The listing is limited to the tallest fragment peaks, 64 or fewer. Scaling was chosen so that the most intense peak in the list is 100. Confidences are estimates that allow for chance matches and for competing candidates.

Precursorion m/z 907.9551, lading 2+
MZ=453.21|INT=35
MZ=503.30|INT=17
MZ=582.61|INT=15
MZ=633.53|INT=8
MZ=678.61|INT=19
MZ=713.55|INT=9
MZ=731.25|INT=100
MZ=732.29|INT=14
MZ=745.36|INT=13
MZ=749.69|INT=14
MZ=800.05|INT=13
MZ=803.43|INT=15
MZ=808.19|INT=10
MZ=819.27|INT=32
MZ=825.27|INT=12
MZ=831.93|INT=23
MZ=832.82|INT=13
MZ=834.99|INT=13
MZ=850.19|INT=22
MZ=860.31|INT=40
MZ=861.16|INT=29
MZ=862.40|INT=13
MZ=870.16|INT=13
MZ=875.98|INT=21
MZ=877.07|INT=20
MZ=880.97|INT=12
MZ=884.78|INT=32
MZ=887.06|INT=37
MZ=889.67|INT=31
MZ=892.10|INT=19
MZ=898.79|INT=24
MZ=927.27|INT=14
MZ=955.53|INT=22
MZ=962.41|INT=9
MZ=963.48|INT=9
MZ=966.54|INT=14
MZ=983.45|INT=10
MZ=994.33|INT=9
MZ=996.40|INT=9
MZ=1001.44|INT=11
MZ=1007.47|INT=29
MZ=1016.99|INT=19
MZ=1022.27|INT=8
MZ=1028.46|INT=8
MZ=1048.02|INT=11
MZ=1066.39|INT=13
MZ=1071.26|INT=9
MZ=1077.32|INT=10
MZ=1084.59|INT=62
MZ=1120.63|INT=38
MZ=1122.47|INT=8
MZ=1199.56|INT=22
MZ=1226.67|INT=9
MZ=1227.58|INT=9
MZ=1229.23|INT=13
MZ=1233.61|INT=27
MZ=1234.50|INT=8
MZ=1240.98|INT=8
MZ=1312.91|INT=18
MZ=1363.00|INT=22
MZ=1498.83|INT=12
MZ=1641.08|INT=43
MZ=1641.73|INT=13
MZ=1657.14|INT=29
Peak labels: y3+ = 453.21, y6+ = 808.19, y7+ = 955.53, y8+ = 1084.59, y9+ = 1199.56, y12+ = 1498.83, b3+ = 503.30, b5+ = 731.25, b6+ = 860.31, b7+ = 1007.47, b8+ = 1120.63, b9+ = 1233.61, b12+ = 1641.08, precursor-H2O++ = 898.79, b5+ isotope = 732.29, b9+ isotope = 1234.50
Ranking:
  [+229.1629]-SGELDEFLLEYDR, near certain, 99%
PTMs: a TMT 6/10/11-plex tag on the N-terminus; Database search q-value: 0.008; Protein match: Hexokinase-4 (Gck, P52792); Location: 263-275; Species: Mus musculus; Peptide ends: one end was not made by the enzyme; Residues whose order the peaks leave open: G2-E3, Y11-D12

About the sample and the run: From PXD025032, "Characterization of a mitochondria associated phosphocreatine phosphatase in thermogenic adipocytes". The sample under study is from Mus musculus. The study asks what enzyme drives futile creatine cycling in thermogenic fat cells. A purified mitochondrial fraction with phosphocreatine hydrolase activity was analysed by quantitative proteomics, identifying TNAP, and adipose tissue from mice with adipocyte TNAP depletion was compared with controls. Samples were TMTpro-multiplexed, so each run holds several conditions. Protein digestion was performed with trypsin. Instrument: Orbitrap Fusion Lumos; fragmentation: CID. The fragment scans are low resolution (about ±0.5 m/z).